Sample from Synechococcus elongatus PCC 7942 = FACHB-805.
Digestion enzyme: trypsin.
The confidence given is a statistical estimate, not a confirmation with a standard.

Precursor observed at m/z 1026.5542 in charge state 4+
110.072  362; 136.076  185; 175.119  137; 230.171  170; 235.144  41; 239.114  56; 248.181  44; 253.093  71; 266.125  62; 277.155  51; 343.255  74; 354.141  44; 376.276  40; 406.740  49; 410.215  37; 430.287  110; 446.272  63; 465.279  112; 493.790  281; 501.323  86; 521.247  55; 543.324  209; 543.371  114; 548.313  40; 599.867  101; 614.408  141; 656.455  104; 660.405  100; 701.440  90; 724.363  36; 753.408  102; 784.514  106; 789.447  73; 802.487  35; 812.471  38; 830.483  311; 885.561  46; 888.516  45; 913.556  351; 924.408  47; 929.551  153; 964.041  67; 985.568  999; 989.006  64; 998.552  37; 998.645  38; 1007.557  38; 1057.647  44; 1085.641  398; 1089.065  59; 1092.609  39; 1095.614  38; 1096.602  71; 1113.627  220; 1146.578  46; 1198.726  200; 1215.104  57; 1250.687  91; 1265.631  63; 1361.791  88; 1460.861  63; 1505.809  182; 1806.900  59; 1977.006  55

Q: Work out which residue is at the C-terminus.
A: Arginine (R).

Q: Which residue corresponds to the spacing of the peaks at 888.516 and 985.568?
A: The gap comes to 97.052. The residue that fits is proline (P), residue mass 97.053.

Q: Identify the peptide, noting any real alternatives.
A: [TMT6plex]-LSALSEVGVIYVLTHDSIGLGEDGPTHQPVETIASLR
Match confidence: 99%
Alternatives: none close

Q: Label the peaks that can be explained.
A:
y1 175.119
y4 446.272
y6 660.405
y7 789.447
y8 888.516
y9 985.568
y10 1113.627
y11 1250.687
y14 1505.809
y14²⁺ 753.408
y17 1806.900
y19 1977.006
y19²⁺ 989.006
y21²⁺ 1089.065
y22²⁺ 1146.578
y23²⁺ 1215.104
y24²⁺ 1265.631
b1 343.255
b2 430.287
b3 501.323
b4 614.408
b5 701.440
b6 830.483
b7 929.551
b9 1085.641
b10 1198.726
b11 1361.791
b12 1460.861
b16²⁺ 964.041
b17²⁺ 1007.557
b19²⁺ 1092.609
y10-H2O 1095.614
y10-NH3 1096.602
y10-H2O²⁺ 548.313
b6-H2O 812.471
b17-H2O²⁺ 998.552
a6 802.487
a9 1057.647
int(TH) 239.114
int(HD) 253.093
int(HQ) 266.125
int(IY) 277.155
int(THD) 354.141
imm. H 110.072
imm. Y 136.076
cleaved tag 230.171